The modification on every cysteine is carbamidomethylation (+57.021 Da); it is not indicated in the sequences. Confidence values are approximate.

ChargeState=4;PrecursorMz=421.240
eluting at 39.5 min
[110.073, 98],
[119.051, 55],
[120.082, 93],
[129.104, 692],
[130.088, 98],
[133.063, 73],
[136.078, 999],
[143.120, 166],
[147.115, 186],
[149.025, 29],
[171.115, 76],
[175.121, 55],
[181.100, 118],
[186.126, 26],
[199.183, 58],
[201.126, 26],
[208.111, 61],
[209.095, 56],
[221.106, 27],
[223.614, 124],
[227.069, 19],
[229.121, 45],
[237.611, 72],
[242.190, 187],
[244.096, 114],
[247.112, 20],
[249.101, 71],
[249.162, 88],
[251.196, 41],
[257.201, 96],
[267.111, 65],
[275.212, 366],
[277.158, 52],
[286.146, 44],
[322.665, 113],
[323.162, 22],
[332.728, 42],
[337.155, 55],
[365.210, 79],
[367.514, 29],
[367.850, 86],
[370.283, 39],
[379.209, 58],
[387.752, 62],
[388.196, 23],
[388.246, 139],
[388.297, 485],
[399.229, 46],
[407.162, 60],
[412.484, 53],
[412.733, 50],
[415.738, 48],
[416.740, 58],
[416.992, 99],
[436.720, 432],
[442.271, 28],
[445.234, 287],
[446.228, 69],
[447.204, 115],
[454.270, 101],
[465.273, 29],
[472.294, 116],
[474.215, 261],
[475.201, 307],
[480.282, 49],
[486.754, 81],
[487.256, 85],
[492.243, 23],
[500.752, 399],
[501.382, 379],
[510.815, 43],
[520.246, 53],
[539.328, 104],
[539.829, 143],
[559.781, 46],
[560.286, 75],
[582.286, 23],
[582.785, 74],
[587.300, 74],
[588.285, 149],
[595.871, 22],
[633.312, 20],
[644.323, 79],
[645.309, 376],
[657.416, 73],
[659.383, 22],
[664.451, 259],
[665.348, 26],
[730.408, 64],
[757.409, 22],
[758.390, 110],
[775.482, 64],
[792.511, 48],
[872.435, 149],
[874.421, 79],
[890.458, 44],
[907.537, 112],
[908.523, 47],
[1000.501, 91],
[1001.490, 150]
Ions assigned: 147.115 [y1 +K]; 275.212 [y2 +K]; 388.297 [y3 +L]; 501.382 [y4 +L]; 251.196 [y4^2]; 792.511 [y7 +FGS]; 907.537 [y8 +D]; 454.270 [y8^2]; 510.815 [y9^2 +I]; 539.328 [y10^2 +G]; 129.104 [y1-H2O]; 130.088 [y1-NH3]; 257.201 [y2-H2O]; 370.283 [y3-H2O]; 775.482 [y7-NH3]; 387.752 [y7-H2O^2]; 388.246 [y7-NH3^2]; 582.785 [b11-NH3^2]; 416.992 [parent-NH3^4]; 286.146 [internal-GID]; 407.162 [internal-DFGS]; 120.082 [immonium F]
Matches: {"EFLKSGIDFGSLLKK": "almost certain"}
Modifications: none | Chemical formula: C79H128N18O22 | Theoretical neutral mass: 1680.9451 Da | Matched intensity: 30% | Source protein: ATP-binding cassette sub-family C member 4 (ABCC4, O15439) | Location: 619-633 | Measured neutral mass: 1680.931 Da | Residues whose order the peaks leave open: E1-S5, F9-S11

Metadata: Species: Homo sapiens. The fragments were produced by HCD.